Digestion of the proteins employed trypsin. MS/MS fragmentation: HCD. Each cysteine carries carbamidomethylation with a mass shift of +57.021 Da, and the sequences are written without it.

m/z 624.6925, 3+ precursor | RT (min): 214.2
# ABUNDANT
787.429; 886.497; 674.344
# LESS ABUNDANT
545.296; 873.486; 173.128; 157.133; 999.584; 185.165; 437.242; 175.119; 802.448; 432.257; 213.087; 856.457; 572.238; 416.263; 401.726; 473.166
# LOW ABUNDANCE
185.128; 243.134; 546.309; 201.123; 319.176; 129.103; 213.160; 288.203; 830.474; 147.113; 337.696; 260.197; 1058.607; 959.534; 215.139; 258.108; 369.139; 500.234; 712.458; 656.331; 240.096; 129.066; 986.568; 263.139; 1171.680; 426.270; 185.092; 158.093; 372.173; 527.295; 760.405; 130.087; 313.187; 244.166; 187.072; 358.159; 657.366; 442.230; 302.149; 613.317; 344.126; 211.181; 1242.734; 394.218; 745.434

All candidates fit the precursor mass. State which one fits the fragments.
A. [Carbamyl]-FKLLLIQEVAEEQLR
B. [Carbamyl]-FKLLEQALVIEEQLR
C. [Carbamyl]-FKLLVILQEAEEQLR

Choice B ([Carbamyl]-FKLLEQALVIEEQLR). The number of matched b and y ions is 7 for A, 17 for B and 7 for C.

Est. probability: 99%
Ions assigned: 175.119 = y(1) | 288.203 = y(2) | 416.263 = y(3) | 545.296 = y(4) | 674.344 = y(5) | 787.429 = y(6) | 394.218 = y(6)++ | 886.497 = y(7) | 999.584 = y(8) | 319.176 = b(2) | 432.257 = b(3) | 337.696 = b(5)++ | 802.448 = b(6) | 401.726 = b(6)++ | 873.486 = b(7) | 437.242 = b(7)++ | 986.568 = b(8) | 158.093 = y(1)-NH3 | 527.295 = y(4)-H2O | 656.331 = y(5)-H2O | 302.149 = b(2)-NH3 | 657.366 = b(5)-NH3 | 856.457 = b(7)-NH3 | 157.133 = internal AL-CO | 185.128 = internal AL | 185.165 = internal LV-CO | 213.160 = internal LV | 215.139 = internal LE-CO | 240.096 = internal EQ-H2O | 243.134 = internal LE | 258.108 = internal EQ | 313.187 = internal QAL | 372.173 = internal IEE | 442.230 = internal LEQA | 500.234 = internal IEEQ